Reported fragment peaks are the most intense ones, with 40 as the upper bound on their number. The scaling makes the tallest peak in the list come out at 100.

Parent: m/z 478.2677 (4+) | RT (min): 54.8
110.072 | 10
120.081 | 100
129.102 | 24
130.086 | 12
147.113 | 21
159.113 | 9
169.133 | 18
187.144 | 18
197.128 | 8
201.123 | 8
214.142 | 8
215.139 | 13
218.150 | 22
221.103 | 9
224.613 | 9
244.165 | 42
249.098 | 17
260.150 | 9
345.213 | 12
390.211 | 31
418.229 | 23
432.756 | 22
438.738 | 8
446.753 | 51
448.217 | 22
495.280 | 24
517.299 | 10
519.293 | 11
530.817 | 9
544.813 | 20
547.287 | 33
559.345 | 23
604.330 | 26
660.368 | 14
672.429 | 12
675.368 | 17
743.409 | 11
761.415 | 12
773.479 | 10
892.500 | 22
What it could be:
1. KGGTQHLGLPVFASVAEAK (confident)
Mods: none | Chemical formula: C86H140N24O25 | Monoisotopic mass: 1909.0421 Da | Precursor mass error: -0.2 ppm | Share of listed intensity explained: 57% | Taxon: Drosophila melanogaster | Measured neutral mass: 1909.042 Da
Matched peaks: immonium H (110.07) | immonium F (120.08) | y_1-H2O (129.10) | y_1-NH3 (130.09) | y_1 (147.11) | int(PV-CO) (169.13) | int(PV) (197.13) | y_2-NH3 (201.12) | y_2 (218.15) | b_8++ (390.21) | y_4 (418.23) | b_9++ (446.75) | b_10++ (495.28) | y_5 (517.30) | b_11++ (544.81) | y_6 (604.33) | y_7 (675.37) | b_9 (892.50)

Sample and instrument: The biological source of the sample is Drosophila melanogaster. The protein sample was treated with trypsin for digestion. Peptides were fragmented with HCD and the spectra were recorded on Q Exactive.